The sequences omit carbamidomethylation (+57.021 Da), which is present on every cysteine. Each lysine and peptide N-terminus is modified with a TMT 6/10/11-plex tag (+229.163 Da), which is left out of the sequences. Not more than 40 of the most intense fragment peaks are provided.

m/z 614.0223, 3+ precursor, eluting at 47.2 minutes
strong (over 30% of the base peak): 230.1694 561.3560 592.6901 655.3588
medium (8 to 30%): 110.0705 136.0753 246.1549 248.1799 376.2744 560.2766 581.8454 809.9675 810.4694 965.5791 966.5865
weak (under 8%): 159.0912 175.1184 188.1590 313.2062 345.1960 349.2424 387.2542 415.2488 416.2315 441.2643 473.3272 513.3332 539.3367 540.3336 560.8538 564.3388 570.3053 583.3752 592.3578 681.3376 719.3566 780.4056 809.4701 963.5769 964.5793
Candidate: M(+15.99)QVDPQKYK
Probability correct: 90%
Other contenders: none close
Theoretical neutral mass: 1839.0533 Da
Matched intensity: 60%
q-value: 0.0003
Protein: Solute carrier family 25 member 3 (Slc25a3, Q8VEM8)
Position in protein: 88-96
Neutral mass: 1839.045 Da
Order taken from the database: M1-D4, P5-K7
Peak labels: Y immonium at 136.0753; whole tag at 230.1694; y1 at 376.2744; b2-CH4SO at 441.2643; y2 at 539.3367; b3-CH4SO at 540.3336; y5++ at 561.3560; internal PQK at 583.3752; parent-CH4SO+++ at 592.6901; b4-CH4SO at 655.3588; b4 at 719.3566

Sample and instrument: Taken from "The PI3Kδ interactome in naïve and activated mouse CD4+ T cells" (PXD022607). Species of origin: Mus musculus. The sample: material: CD4+ T cell blasts; extract: streptavidin affinity purification; mixed: p110δ-AviTag vs control pull-down, unstimulated vs TCR-stimulated. Enzyme used for proteolysis: trypsin. Fragmentation by HCD; spectra measured on Q Exactive Plus.